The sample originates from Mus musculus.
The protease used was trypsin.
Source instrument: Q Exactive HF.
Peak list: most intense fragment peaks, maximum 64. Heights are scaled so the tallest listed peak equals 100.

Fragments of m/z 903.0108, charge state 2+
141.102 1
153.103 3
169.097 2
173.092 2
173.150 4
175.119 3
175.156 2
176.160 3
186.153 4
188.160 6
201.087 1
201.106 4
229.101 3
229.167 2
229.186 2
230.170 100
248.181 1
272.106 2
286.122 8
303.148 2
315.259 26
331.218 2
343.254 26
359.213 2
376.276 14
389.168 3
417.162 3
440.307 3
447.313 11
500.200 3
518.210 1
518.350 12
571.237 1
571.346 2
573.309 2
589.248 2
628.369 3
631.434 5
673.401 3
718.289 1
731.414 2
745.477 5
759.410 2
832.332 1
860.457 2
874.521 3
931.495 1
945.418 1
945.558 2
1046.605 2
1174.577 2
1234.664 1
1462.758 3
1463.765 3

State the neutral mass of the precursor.
First m/z − 1.00728, then × 2: 1804.007 Da.

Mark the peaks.
173.09 int. TA, 201.09 int. AE, 201.11 int. PM-CO, 229.10 int. PM, 230.17 tag ion, 286.12 int. PMG, 315.26 a1+, 343.25 b1+, 376.28 y1+, 417.16 int. PMGM, 440.31 b2+, 447.31 y2+, 518.21 int. PMGMT, 518.35 y3+, 571.35 b3+, 589.25 int. PMGMTA, 628.37 b4+, 631.43 y4+, 731.41 a5+, 745.48 y5+, 759.41 b5+, 860.46 b6+, 874.52 y6+, 931.50 b7+, 945.56 y7+, 1046.61 y8+, 1174.58 b9+, 1234.66 y10+, 1462.76 y12+, 1463.77 y12+ isotope

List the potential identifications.
1. (tmt)-LPMGMTAENLAAK(tmt) - firm, 99%

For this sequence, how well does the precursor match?
Computed m/z 903.0069, giving +4.3 ppm error.

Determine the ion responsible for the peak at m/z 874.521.
m/z 874.521, ion y6+, the last 6 residues (ENLAAK), charge 1+.